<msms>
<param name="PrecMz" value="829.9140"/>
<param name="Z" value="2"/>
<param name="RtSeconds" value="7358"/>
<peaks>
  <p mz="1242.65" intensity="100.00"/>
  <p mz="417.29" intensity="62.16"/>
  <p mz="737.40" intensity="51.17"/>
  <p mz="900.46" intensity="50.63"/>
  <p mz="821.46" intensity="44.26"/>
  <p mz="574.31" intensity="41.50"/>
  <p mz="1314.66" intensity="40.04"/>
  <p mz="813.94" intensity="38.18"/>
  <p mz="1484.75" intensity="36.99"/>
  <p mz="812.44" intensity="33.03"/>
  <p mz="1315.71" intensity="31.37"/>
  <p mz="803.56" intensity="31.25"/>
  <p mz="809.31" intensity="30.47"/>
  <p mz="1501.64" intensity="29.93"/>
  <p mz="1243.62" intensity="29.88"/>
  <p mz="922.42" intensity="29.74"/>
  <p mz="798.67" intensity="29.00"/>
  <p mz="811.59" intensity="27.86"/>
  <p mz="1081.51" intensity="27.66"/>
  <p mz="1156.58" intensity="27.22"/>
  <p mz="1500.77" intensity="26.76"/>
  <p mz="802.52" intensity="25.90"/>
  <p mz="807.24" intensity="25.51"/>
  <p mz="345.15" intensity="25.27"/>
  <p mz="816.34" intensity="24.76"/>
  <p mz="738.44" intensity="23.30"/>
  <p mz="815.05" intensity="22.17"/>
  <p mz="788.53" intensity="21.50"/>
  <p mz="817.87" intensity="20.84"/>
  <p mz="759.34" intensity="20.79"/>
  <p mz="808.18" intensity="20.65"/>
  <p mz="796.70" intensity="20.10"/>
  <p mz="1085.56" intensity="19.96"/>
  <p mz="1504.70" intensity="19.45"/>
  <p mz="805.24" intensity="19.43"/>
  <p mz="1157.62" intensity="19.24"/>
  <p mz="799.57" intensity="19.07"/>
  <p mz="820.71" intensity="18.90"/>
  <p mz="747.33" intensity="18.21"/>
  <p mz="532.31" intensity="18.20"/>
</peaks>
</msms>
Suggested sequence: (+229.16)-DSAAYYLNDLER (secure)
PTMs: a TMT 6/10/11-plex tag on the N-terminus
Molecular formula: C70[13C]4H112N17[15N]O25
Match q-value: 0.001
Protein: Guanine nucleotide-binding protein G(i) subunit alpha-2 (GNAI2, P04899)
Position in protein: 151-162
Species: Homo sapiens
Precursor neutral mass: 1657.813 Da
Peptide ends: one end was not made by the enzyme
Residues the ladder does not order: S2-A3, L7-N8, L10-E11
Assignments: b_1 345.15; y_3 417.29; y_4 532.31; b_4 574.31; b_5 737.40; b_5 isotope 738.44; y_6 759.34; precursor-H2O++ 820.71; b_6 900.46; y_7 922.42; y_8 1085.56; y_9 1156.58; y_9 isotope 1157.62; b_9 1242.65; b_9 isotope 1243.62; y_11 1314.66; y_11 isotope 1315.71; b_11 1484.75

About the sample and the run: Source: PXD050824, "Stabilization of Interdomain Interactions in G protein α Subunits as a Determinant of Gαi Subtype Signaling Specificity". Sample from Homo sapiens. The protease here was trypsin. Mass spectrometer: Orbitrap Fusion. Fragmentation method: CID. Low-resolution MS/MS; allow 0.5 m/z on fragment masses.